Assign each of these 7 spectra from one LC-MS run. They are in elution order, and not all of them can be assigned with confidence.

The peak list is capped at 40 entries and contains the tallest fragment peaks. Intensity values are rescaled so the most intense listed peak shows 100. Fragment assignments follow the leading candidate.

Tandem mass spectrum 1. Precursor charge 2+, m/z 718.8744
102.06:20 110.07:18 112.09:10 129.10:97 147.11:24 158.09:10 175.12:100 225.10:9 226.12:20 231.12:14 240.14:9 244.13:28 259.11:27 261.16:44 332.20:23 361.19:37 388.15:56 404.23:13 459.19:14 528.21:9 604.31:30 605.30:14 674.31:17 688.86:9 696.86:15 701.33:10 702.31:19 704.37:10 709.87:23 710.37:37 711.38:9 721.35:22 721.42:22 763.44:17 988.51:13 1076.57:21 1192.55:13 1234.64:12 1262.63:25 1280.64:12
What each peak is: y1 +R 175.12 | y3 +GE 361.19 | y6 +SPE 674.31 | y11^2 605.30 | b7 763.44 | b10 +SPE 1076.57 | b12 +GE 1262.63 | y1-NH3 158.09 | y11-NH3 1192.55 | a12 1234.64 | parent-H2O^2 709.87 | parent-NH3^2 710.37 | Imm-E 102.06 | Imm-R-NH3 112.09
Interpretation: KVTAIVESPEGER with a sodium ion in place of a proton (+21.982 Da); the site is not settled (40%); or something unlisted (60%)

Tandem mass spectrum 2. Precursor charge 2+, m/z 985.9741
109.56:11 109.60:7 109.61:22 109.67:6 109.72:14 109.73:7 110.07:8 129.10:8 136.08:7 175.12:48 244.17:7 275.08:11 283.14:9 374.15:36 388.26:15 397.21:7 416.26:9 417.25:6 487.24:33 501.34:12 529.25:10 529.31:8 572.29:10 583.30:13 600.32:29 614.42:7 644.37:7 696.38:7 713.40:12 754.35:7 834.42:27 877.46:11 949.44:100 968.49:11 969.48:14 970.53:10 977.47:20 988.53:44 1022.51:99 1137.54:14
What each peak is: y1 +R 175.12 | y3 +IE 417.25 | y8 1022.51 | y9 +D 1137.54 | b7 834.42 | b8 +D 949.44 | parent-NH3^2 977.47 | Imm-H 110.07 | Imm-Y 136.08
Interpretation: LLYGHLDDPHNQEIER with a sodium ion in place of a proton (+21.982 Da); the site is not settled (40%); or something unlisted (60%)

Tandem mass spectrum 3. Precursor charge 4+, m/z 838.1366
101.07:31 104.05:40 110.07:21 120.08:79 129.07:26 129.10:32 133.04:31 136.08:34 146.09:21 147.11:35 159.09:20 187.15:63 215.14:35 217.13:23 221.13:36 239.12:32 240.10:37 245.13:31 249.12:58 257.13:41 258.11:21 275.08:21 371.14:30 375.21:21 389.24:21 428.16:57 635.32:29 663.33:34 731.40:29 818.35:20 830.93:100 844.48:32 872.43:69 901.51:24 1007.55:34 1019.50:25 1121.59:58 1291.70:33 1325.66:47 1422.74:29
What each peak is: y1 +K 147.11 | y7 872.43 | y8 +F 1019.50 | b2 +TL 215.14 | y1-H2O 129.10 | a2 187.15 | int(GAE-H2O) 240.10 | int(GAE) 258.11 | Imm-Q 101.07 | Imm-M 104.05 | Imm-H 110.07 | Imm-F 120.08 | Imm-C(cam) 133.04 | Imm-Y 136.08
Interpretation: TLSC[Carbamidomethyl]TGMATIC[Carbamidomethyl]NMGAEIGATTSTFPYQEAHK as its M+1 isotope (60%); or something unlisted (40%)

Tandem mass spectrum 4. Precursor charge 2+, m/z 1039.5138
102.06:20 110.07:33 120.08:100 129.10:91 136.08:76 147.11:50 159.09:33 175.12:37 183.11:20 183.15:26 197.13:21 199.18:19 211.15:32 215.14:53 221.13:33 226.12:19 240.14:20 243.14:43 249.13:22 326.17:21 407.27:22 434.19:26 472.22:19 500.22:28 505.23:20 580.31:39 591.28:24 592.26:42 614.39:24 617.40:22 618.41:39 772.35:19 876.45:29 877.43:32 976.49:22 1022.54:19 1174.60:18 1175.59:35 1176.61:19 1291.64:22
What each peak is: y1 +K 147.11 | y4 +N[Deamidated]GD 434.19 | y5 +A 505.23 | y6 +S 592.26 | y9 +ATI 877.43 | y10 +V 976.49 | y12 +AQ 1175.59 | b2 +EI 243.14 | y1-H2O 129.10 | b3-H2O 326.17 | b7-H2O 772.35 | a1 102.06 | a2 215.14
Interpretation: EITTSEEIAQVATISAN[Deamidated]GDK (80%); or something unlisted (20%)

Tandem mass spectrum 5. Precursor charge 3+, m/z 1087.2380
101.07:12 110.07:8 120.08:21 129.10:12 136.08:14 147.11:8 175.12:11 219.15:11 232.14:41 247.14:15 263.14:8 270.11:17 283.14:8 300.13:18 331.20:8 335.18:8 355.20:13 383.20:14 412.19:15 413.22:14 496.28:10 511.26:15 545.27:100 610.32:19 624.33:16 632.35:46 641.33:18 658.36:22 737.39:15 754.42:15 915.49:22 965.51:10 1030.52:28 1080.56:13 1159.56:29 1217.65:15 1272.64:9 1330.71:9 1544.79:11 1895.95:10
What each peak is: y1 +R 175.12 | y2 +G 232.14 | y5 +PTD 545.27 | y6 +I 658.36 | y9 +GTV 915.49 | y10 +D 1030.52 | y11 +E 1159.56 | y12 +L 1272.64 | y18 1895.95 | b3 +NGQ 300.13 | b4 +L 413.22 | b6 +VE 641.33 | b7 +I 754.42 | b7-NH3 737.39 | int(PGD) 270.11 | int(PAN) 283.14 | int(PGDI) 383.20 | int(PANE) 412.19 | int(PGDIL) 496.28 | Imm-Q 101.07
Interpretation: NGQLVEIPANEVVPGDILQLEDGTVIPTDGR as its M+1 isotope (80%); or NGQLVEIPAN[Deamidated]EVVPGDILQLEDGTVIPTDGR (10%)

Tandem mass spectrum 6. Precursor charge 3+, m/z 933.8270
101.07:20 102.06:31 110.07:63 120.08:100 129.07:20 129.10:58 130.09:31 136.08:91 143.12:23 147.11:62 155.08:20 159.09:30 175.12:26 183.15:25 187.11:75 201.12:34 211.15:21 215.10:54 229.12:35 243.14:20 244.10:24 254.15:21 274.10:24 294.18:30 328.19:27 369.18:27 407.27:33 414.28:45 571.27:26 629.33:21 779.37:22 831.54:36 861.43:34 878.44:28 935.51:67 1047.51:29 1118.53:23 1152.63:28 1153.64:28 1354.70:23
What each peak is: y1 +K 147.11 | y2 +F 294.18 | y3 +L 407.27 | y7 831.54 | y10 +SSM[Oxidation] 1152.63 | b2 +ID 229.12 | b3 +V 328.19 | b5 +DQ 571.27 | y1-H2O 129.10 | y1-NH3 130.09 | a2 201.12 | Imm-Q 101.07 | Imm-E 102.06 | Imm-F 120.08 | Imm-Y 136.08 | y10 iso1 1153.64
Interpretation: IDVDQLGSLAQEYNVSSM[Oxidation]PTLILFK as its M+2 isotope (85%); or something unlisted (15%)

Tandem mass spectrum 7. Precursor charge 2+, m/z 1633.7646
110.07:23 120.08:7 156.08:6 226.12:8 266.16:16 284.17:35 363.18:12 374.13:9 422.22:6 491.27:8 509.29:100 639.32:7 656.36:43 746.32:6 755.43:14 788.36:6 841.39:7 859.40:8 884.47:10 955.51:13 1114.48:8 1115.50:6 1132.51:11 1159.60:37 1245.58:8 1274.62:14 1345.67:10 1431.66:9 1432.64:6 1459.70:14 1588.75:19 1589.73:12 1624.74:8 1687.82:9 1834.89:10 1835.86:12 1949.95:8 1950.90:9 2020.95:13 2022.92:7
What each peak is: y2 +HK 284.17 | y4 +PQ 509.29 | y5 +F 656.36 | y6 +V 755.43 | y7 +E 884.47 | y8 +A 955.51 | y10 +GF 1159.60 | y11 +D 1274.62 | y12 +A 1345.67 | y13 +N 1459.70 | y14 +E 1588.75 | y15 +V 1687.82 | y16 +F 1834.89 | y18 +AD 2020.95 | b9 788.36 | b10 +A 859.40 | b13 +GSE 1132.51 | b14 +I 1245.58 | b16 +AD 1431.66 | y2-H2O 266.16 | y4-H2O 491.27 | b8-H2O 639.32 | b10-H2O 841.39 | b13-H2O 1114.48 | parent-NH3^2 1624.74 | int(PQ) 226.12 | int(PQH) 363.18 | Imm-H 110.07 | Imm-F 120.08
Interpretation: LGLSGGGDMAGSEIADFVENADGFAEVFPQHK as its M+1 isotope (99%)

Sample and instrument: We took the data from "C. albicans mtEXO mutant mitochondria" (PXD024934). The sample was taken from Candida albicans. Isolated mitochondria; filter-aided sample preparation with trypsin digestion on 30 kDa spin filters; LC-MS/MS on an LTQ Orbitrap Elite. Proteolysis was carried out with trypsin. Acquisition: HCD on LTQ Orbitrap Elite.